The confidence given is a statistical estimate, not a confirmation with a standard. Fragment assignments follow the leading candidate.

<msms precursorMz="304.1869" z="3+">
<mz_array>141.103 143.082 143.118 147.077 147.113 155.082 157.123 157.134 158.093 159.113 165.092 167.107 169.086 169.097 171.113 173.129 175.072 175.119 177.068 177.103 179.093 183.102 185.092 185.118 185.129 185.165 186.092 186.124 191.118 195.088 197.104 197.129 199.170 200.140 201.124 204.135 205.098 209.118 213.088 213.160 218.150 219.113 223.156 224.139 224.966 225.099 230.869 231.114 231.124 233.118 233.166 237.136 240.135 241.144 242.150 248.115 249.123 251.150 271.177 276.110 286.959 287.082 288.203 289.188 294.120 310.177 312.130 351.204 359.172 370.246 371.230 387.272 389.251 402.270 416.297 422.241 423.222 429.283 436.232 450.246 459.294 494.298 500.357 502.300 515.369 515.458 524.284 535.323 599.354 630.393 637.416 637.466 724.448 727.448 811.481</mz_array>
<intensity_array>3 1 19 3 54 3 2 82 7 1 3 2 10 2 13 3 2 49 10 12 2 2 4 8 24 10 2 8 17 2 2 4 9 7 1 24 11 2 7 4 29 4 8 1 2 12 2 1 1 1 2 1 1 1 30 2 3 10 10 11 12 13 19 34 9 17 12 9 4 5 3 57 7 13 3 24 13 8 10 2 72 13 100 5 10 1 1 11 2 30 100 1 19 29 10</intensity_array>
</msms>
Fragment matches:
mz,ion
175.12,y(1)+
288.20,y(2)+
387.27,y(3)+
500.36,y(4)+
637.42,y(5)+
724.45,y(6)+
811.48,y(7)+
524.28,b(5)+
158.09,y(1)-NH3+
271.18,y(2)-NH3+
370.25,y(3)-NH3+
169.10,b(2)-H2O+
159.11,a(2)+
294.12,SSH-H2O internal
312.13,SSH internal
Sequence: VSSHLVLR 99%
Modifications: none
Formula: C40H71N13O11
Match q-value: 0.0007
Protein match: Protein TANC1 (Tanc1, Q0VGY8)
Residues: 689-696
Observed mass: 909.539 Da
Stretches of unproven order: none

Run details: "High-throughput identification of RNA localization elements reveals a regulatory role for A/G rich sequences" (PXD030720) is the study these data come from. organism=Mus musculus. Sample details: material: RNA pull-down eluate from differentiated neuronal cell lysate; extract: desthiobiotinylated RNA affinity purification. Cleavage enzyme: trypsin. Spectrometer: Q Exactive HF. The peak lists were processed by MaxQuant, which moves fragments of known charge to their 1+ m/z.